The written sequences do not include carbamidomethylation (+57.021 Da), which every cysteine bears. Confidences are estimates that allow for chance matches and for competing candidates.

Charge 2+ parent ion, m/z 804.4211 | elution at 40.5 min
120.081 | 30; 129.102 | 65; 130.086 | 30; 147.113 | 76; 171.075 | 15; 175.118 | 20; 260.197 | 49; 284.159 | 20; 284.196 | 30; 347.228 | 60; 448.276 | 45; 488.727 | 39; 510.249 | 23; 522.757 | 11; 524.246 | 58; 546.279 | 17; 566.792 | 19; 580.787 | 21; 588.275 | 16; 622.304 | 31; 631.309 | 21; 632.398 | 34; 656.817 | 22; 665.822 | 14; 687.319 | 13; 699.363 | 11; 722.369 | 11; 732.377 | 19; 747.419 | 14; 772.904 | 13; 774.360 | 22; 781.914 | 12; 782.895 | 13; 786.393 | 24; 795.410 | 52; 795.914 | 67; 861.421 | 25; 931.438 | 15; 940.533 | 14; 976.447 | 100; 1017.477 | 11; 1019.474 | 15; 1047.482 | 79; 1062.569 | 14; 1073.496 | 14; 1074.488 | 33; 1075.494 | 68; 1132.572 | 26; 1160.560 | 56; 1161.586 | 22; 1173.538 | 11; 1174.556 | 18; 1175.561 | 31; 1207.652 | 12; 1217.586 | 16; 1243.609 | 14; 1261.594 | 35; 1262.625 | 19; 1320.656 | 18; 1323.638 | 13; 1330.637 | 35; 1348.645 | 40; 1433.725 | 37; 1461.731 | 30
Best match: FNQRSVEDALTSLK (0.99)
Modified residues: none | Molecular formula: C69H114N20O24 | Backbone bonds with an ion: 9 of 13
Ions assigned: b8 (976.447); b9 (1047.482); y1 (147.113); p-NH3^2+ (795.914); y1-H2O (129.102); y3 (347.228); b9^2+ (524.246); b10 (1160.560); p-H2O^2+ (795.410); y2 (260.197); y4 (448.276); b12 (1348.645); b8^2+ (488.727); b12-H2O (1330.637); y6 (632.398); b11-H2O^2+ (622.304); imm. F (120.081); b13 (1461.731); y1-NH3 (130.086); a10 (1132.572); b7 (861.421); b11^2+ (631.309); b10^2+ (580.787); b6 (732.377); a12 (1320.656); b4 (546.279); b12-H2O^2+ (665.822); b11-H2O (1243.609); y7 (747.419); y10 (1062.569); b13-H2O^2+ (722.369)

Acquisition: Recorded for this sample: run type: standard. Acquired with HCD fragmentation. Sample: chemically synthesised peptides.